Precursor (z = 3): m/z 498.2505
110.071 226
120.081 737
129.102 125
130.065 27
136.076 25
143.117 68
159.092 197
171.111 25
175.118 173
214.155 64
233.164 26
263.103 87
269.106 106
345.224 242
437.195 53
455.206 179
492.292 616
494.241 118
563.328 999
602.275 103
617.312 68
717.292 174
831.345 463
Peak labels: 175.12 [y1 +R], 345.22 [y3 +GL], 492.29 [y4 +F], 563.33 [y5 +A], 269.11 [b2 +HM], 455.21 [b4 +SV], 602.28 [b5 +F], 831.35 [b7 +DN], 437.20 [b4-H2O], 143.12 [int(VA-CO)], 171.11 [int(VA)], 263.10 [int(FD)], 110.07 [H immonium], 120.08 [F immonium]
Assignment: HMSVFDNVAFGLR [secure]
Modifications: none | Chemical formula: C67H101N19O18S | Theoretical neutral mass: 1491.7293 Da | Intensity explained: 83% | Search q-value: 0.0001 | From protein: Sulfate/thiosulfate import ATP-binding protein CysA (cysA, Q88CL2) | Location: 88-100 | Taxon: Pseudomonas putida | Neutral mass: 1491.730 Da | Residues the ladder does not order: H1-M2, S3-V4, D6-N7, G11-L12

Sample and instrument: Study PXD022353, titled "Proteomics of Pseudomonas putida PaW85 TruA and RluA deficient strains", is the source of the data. The sample was sourced from Pseudomonas putida KT2440. Experimental condition: strain: PaW85 (KT2440 isogenic); material: whole cells; genotype: truA deletion; medium: M9 glucose + casamino acids; time: mid-log phase. Proteins were digested with trypsin. The data come from LTQ Orbitrap XL.